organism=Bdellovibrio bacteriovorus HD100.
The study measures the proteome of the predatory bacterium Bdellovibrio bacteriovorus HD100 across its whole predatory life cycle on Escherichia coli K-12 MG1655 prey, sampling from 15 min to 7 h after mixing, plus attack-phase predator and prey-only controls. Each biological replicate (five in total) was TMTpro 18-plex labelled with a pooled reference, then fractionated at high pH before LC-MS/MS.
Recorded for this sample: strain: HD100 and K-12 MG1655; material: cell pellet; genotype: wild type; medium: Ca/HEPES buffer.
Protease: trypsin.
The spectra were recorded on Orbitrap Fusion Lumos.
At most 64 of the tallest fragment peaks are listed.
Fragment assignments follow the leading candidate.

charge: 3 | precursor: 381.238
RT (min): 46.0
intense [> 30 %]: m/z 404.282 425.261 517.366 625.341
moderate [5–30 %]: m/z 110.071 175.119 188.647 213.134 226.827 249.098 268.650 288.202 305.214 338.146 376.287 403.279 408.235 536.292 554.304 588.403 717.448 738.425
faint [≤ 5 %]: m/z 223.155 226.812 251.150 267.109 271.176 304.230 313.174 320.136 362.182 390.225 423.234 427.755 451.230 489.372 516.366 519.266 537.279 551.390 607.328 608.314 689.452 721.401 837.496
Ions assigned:
175.119 → y1
288.202 → y2
425.261 → y3
213.134 → y3(2+)
554.304 → y4
625.341 → y5
313.174 → y5(2+)
738.425 → y6
404.282 → b1
517.366 → b2
588.403 → b3
717.448 → b4
427.755 → b5(2+)
271.176 → y2-NH3
408.235 → y3-NH3
536.292 → y4-H2O
537.279 → y4-NH3
268.650 → y4-H2O(2+)
607.328 → y5-H2O
608.314 → y5-NH3
721.401 → y6-NH3
376.287 → a1
489.372 → a2
689.452 → a4
223.155 → int HL-CO
249.098 → int EH-H2O
251.150 → int HL
267.109 → int EH
320.136 → int AEH-H2O
338.146 → int AEH
451.230 → int IAEH
110.071 → Imm-H
305.214 → cleaved tag
Putative IDs:
- [+304.2071]-VIAEHLR	99%
Matched intensity: 93%; Cleavages seen: 6 of 6; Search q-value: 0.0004; From protein: Inositol-1-monophosphatase (suhB, Q6MI40); Residues: 57-63